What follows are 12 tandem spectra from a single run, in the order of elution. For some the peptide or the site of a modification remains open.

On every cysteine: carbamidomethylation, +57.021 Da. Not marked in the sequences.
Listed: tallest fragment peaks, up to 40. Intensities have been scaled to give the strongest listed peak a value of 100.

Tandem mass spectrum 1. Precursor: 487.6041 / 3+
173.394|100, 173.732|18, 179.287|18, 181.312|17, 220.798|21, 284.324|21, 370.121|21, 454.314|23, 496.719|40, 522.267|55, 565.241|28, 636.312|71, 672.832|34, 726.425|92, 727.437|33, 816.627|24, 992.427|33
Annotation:
- 522.267: y4
- 636.312: y5
- 726.425: b7
Ranked matches:
1) RVIVSNGVNPSYR, high, 90%
Taxon: Ferrimicrobium acidiphilum
Order not fixed by the main ion series: R1-G7, P10-R13

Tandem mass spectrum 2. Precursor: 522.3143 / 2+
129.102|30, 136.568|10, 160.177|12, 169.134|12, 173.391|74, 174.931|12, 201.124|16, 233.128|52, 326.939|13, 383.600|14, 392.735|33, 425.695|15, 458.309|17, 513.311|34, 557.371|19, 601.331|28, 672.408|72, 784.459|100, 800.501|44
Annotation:
- 458.309: y4
- 513.311: precursor-H2O(2+)
- 557.371: y5
- 672.408: y6
- 800.501: y7
Ranked matches:
1) GSVKDVVALR, high, 90%
Taxon: Ferrimicrobium acidiphilum
Order not fixed by the main ion series: G1-V3, V7-R10

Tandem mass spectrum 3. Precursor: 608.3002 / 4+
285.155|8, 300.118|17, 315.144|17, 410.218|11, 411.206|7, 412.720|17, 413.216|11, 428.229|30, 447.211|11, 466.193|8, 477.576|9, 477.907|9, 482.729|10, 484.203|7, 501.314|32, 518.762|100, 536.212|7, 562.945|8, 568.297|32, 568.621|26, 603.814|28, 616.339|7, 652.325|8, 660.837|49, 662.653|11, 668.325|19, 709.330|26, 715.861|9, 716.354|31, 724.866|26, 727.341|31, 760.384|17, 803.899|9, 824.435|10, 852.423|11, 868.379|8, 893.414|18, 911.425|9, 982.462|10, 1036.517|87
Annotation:
- 285.155: int(NAV)
- 300.118: int(PSD)
- 315.144: b2
- 410.218: b3-H2O
- 411.206: b3-NH3
- 412.720: y7(2+)
- 413.216: int(QNAV)
- 428.229: b3
- 484.203: int(PSDPS)
- 501.314: y4
- 518.762: y9(2+)
- 536.212: int(PDAHD)
- 568.297: y10(2+)
- 568.621: y16(3+)
- 603.814: y11(2+)
- 616.339: y5
- 652.325: y12-NH3(2+)
- 660.837: y12(2+)
- 668.325: y19(3+)
- 709.330: b6-H2O
- 715.861: y13-H2O(2+)
- 716.354: y13-NH3(2+)
- 724.866: y13(2+)
- 727.341: b6
- 760.384: y14(2+)
- 803.899: y15(2+)
- 824.435: y7
- 852.423: y16(2+)
- 893.414: b8-H2O
- 911.425: b8
- 982.462: b9
- 1036.517: y9
Ranked matches:
1) QWIPSDPSAQNAVPDAHDPTKR, very high, 99%
Taxon: Ferrimicrobium acidiphilum
Order not fixed by the main ion series: Q1-W2, P4-D6, P14-D15, A16-H17, P19-R22

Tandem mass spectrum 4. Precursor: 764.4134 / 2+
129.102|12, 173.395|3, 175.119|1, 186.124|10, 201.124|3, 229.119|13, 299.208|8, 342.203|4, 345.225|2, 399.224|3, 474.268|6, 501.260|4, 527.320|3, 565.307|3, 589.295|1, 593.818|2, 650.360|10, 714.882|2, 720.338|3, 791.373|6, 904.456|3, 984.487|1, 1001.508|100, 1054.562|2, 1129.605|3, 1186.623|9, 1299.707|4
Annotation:
- 175.119: y1
- 186.124: int(GK)
- 201.124: a2
- 229.119: b2
- 299.208: int(LGK)
- 342.203: b3
- 345.225: y3
- 399.224: b4
- 474.268: y4
- 501.260: y9(2+)
- 527.320: b5
- 565.307: y10(2+)
- 589.295: y5
- 593.818: y11(2+)
- 650.360: y12(2+)
- 714.882: y13(2+)
- 720.338: y6
- 791.373: y7
- 904.456: y8
- 984.487: y9-NH3
- 1001.508: y9
- 1054.562: b10
- 1129.605: y10
- 1186.623: y11
- 1299.707: y12
Ranked matches:
1) VELGKPIAMDEGLR, very high, 99%
Taxon: Ferrimicrobium acidiphilum
Order not fixed by the main ion series: G12-L13

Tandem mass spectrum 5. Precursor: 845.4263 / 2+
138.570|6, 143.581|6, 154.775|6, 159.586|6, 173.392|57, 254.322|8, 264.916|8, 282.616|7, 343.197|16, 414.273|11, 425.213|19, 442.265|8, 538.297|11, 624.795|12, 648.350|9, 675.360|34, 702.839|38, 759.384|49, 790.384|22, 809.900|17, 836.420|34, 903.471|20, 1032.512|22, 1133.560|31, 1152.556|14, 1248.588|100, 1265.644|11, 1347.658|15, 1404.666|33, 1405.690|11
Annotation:
- 343.197: b4
- 414.273: a5
- 425.213: y3
- 442.265: b5
- 538.297: y4
- 624.795: y10(2+)
- 675.360: y5
- 702.839: y12(2+)
- 759.384: y13(2+)
- 790.384: y6
- 809.900: y14(2+)
- 836.420: precursor-H2O(2+)
- 903.471: y7
- 1032.512: y8
- 1133.560: y9
- 1152.556: b11
- 1248.588: y10
- 1265.644: b12
- 1347.658: y11
- 1404.666: y12
Ranked matches:
1) ATLGVDTELDHLSYR, very high, 99%
Taxon: Ferrimicrobium acidiphilum
Order not fixed by the main ion series: S13-R15

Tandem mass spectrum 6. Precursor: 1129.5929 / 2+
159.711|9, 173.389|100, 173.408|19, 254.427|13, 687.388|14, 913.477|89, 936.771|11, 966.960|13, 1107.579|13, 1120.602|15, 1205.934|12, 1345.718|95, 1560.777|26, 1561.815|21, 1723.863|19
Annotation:
- 687.388: y7
- 913.477: y9
- 1120.602: precursor-H2O(2+)
- 1345.718: b13
- 1723.863: y17-NH3
Ranked matches:
1) YGVPTSTGVLVRDPEAAVEAAR, low, 60%

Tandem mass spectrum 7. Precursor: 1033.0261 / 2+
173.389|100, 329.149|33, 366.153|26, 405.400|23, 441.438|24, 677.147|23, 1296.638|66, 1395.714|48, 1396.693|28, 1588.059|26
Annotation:
- 329.149: b3
- 1296.638: y12
- 1395.714: y13
Ranked matches:
1) AEQIEVVSSTSQFNDIGIK, low, 60%

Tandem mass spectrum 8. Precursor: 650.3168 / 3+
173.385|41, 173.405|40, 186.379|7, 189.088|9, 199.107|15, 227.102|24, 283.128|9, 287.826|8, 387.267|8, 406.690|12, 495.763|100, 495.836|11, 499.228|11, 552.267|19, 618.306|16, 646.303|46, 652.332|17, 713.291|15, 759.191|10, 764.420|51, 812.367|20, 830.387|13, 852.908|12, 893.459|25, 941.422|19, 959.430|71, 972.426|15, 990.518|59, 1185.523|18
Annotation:
- 199.107: int(EP-CO)
- 227.102: int(EP)
- 406.690: b7-H2O(2+)
- 495.763: y8(2+)
- 499.228: b4
- 552.267: y4
- 618.306: a5
- 646.303: b5
- 652.332: y11(2+)
- 764.420: y6
- 812.367: b7-H2O
- 830.387: b7
- 893.459: y7
- 941.422: b8-H2O
- 959.430: b8
- 990.518: y8
- 1185.523: b10
Ranked matches:
1) FVDHFPSEPELVEEFK, high, 90%
Taxon: Ferrimicrobium acidiphilum
Order not fixed by the main ion series: F1-H4, P6-S7, L11-V12, E13-K16

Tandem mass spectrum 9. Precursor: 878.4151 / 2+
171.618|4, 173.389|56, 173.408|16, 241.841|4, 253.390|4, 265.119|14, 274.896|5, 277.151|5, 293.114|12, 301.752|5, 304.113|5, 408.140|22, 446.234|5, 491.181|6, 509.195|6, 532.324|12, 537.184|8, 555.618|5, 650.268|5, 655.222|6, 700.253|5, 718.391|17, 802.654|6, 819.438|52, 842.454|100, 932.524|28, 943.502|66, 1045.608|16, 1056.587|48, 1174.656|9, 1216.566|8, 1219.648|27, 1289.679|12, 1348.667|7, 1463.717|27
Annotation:
- 265.119: a2
- 293.114: b2
- 408.140: b3
- 446.234: y4
- 537.184: b4
- 700.253: b5
- 842.454: y7
- 943.502: y8
- 1056.587: y9
- 1219.648: y10
- 1463.717: y12
Ranked matches:
1) YEDEYLTPWIAAER, very high, 99%
Taxon: Ferrimicrobium acidiphilum
Order not fixed by the main ion series: Y1-E2, P8-I10, A11-R14

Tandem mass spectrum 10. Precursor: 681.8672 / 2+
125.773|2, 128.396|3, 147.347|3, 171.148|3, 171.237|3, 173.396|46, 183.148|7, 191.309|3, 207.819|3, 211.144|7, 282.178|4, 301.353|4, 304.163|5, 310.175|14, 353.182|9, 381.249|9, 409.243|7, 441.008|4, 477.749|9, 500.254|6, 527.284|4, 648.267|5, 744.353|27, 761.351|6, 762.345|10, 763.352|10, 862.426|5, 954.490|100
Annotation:
- 183.148: int(PL-CO)
- 211.144: int(PL)
- 282.178: a3
- 304.163: y2
- 310.175: b3
- 381.249: a4
- 409.243: b4
- 477.749: y8(2+)
- 527.284: y9(2+)
- 744.353: y6
- 954.490: y8
Ranked matches:
1) [Gln->pyro-Glu]-QVVVPLPDLDER, high, 90%
Taxon: Ferrimicrobium acidiphilum
Order not fixed by the main ion series: Q1-V3, P5-L6, P7-D10, E11-R12

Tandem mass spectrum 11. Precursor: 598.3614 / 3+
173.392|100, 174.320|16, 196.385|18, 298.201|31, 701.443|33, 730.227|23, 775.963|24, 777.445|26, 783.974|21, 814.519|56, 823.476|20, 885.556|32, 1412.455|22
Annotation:
- 701.443: y6
- 775.963: y15(2+)
- 814.519: y7
- 885.556: y8
Ranked matches:
1) ELGAKPAQIALAWLLAK, high, 90%
Taxon: Ferrimicrobium acidiphilum
Order not fixed by the main ion series: E1-L2, G3-I9, A12-K17

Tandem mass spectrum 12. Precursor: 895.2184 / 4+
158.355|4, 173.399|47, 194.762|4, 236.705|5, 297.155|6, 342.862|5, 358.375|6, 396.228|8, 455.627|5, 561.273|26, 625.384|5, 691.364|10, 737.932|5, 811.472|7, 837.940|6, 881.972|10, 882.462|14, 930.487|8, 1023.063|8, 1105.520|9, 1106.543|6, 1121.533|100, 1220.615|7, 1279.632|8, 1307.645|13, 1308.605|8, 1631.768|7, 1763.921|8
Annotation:
- 396.228: int(PALN)
- 561.273: y10(2+)
- 691.364: y7
- 811.472: b9
- 837.940: b18-NH3(2+)
- 881.972: b19(2+)
- 930.487: b20(2+)
- 1121.533: y10
- 1220.615: y11
- 1307.645: y12
Ranked matches:
1) AVSLLNAAAGNGIAHTMVAPALNLSVPM[Oxidation]WGLSGTEK, low, 60%

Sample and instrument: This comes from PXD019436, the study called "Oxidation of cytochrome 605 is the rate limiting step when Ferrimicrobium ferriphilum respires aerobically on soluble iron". Source organism: Ferrimicrobium acidiphilum DSM 19497. The study asks which respiratory proteins let the acidophilic actinobacterium Ferrimicrobium acidiphilum oxidise extracellular ferrous iron, combining in situ absorbance kinetics on intact cells with genomic and proteomic analysis. For the proteome, a single cell pellet was digested and fractionated offline into 12 fractions, each analysed by LC-MS/MS. The sample: run type: fraction series; strain: DSM 19497; material: cells; fraction: basic reverse phase fraction 08. Protein digestion was performed with trypsin. The mass spectrometer used was Orbitrap Fusion, with HCD as the fragmentation method.